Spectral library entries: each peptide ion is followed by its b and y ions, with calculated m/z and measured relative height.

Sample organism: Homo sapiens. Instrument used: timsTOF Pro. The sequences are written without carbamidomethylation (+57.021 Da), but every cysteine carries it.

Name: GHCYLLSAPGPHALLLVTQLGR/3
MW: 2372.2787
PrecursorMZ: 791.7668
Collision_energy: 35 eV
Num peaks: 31
195.0876 46 b2
345.2245 58 y3
355.1183 35 b3
416.1945 39 b7^2+
473.2831 51 y4
518.1816 27 b4
574.3307 43 y5
610.8773 63 y11^2+
631.2657 38 b5
659.4037 40 y12^2+
673.3992 48 y6
736.4408 4 y14^2+
737.8666 41 b14^2+
744.3497 36 b6
771.9594 71 y15^2+
786.4832 30 y7
794.4087 100 b15^2+
815.4754 44 y16^2+
831.3818 32 b7
850.9507 8 b16^2+
872.0174 35 y17^2+
899.5673 15 y8
900.4849 40 b17^2+
902.4189 24 b8
928.5594 39 y18^2+
951.0087 53 b18^2+
999.4717 18 b9
1010.0911 34 y19^2+
1012.6514 41 y9
1056.4932 27 b10
1090.1064 28 y20^2+

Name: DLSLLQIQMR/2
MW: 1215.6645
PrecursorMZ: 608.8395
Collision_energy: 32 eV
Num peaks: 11
306.1594 24 y2
316.1503 9 b3
429.2344 12 b4
434.2180 24 y3
542.3184 26 b5
547.3021 25 y4
670.3770 23 b6
675.3607 28 y5
788.4447 100 y6
901.5288 38 y7
988.5608 39 y8

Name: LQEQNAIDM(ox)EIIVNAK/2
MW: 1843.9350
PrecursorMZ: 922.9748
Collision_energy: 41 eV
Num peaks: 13
332.1928 100 y3
371.1925 73 b3
544.3453 61 y5
657.4294 47 y6
684.3311 59 b6
797.4152 55 b7
912.4421 55 b8
933.5074 70 y8
1048.5343 64 y9
1059.4775 30 b9
1161.6184 58 y10
1346.6985 35 y12
1414.6882 42 b12

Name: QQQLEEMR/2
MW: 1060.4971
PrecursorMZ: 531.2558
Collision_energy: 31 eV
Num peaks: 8
306.1594 24 y2
385.1830 20 b3
435.2020 20 y3
498.2671 22 b4
564.2446 100 y4
677.3287 66 y5
805.3873 46 y6
933.4459 33 y7

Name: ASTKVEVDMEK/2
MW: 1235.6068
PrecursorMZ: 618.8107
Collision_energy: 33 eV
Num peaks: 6
407.1959 61 y3
522.2228 100 y4
621.2913 74 y5
715.3985 78 b7
750.3339 70 y6
849.4022 92 y7

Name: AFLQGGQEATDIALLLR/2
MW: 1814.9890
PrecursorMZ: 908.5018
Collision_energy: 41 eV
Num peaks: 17
288.2030 65 y2
332.1969 66 b3
514.3712 66 y4
517.2769 50 b5
574.2984 8 b6
585.4083 65 y5
698.4923 100 y6
702.3569 34 b7
813.5193 89 y7
831.3995 54 b8
902.4366 29 b9
914.5670 45 y8
985.6041 80 y9
1003.4843 34 b10
1114.6466 23 y10
1242.7052 20 y11
1356.7482 39 y13

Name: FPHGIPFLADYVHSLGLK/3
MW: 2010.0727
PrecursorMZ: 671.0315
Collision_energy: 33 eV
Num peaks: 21
377.2345 55 y7^2+
382.1874 85 b3
439.2088 64 b4
455.2527 73 b8^2+
458.7662 74 y8^2+
517.3344 55 y5
551.7982 90 y10^2+
552.2929 62 b5
654.3933 66 y6
730.4008 68 y13^2+
753.4617 59 y7
786.9429 83 y14^2+
796.4141 58 b7
815.4536 35 y15^2+
883.9830 100 y16^2+
909.4981 21 b8
916.5251 89 y8
1031.5520 44 y9
1095.5621 40 b10
1102.5891 41 y10
1258.6255 33 b11

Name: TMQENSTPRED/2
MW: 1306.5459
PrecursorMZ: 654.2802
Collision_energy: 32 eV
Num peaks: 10
361.1540 34 b3
419.1885 60 y3
490.1966 47 b4
516.2413 97 y4
604.2396 100 b5
617.2889 64 y5
704.3210 33 y6
818.3639 71 y7
947.4065 96 y8
1075.4651 66 y9

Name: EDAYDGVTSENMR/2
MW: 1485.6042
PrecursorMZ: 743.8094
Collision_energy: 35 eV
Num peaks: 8
245.0768 59 b2
636.2770 100 y5
737.3246 95 y6
836.3931 17 y7
851.3417 66 b8
893.4146 56 y8
1008.4415 34 y9
1171.5048 57 y10

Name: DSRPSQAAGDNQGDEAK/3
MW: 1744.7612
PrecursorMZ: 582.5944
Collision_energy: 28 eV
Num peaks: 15
462.2195 47 y4
502.7176 100 y10^2+
519.2409 57 y5
538.2361 82 y11^2+
602.2654 89 y12^2+
671.3107 65 b6
742.3478 16 b7
761.3424 80 y7
813.3849 59 b8
876.3694 33 y8
933.3908 40 y9
985.4333 41 b10
1004.4279 58 y10
1075.4651 53 y11
1099.4763 38 b11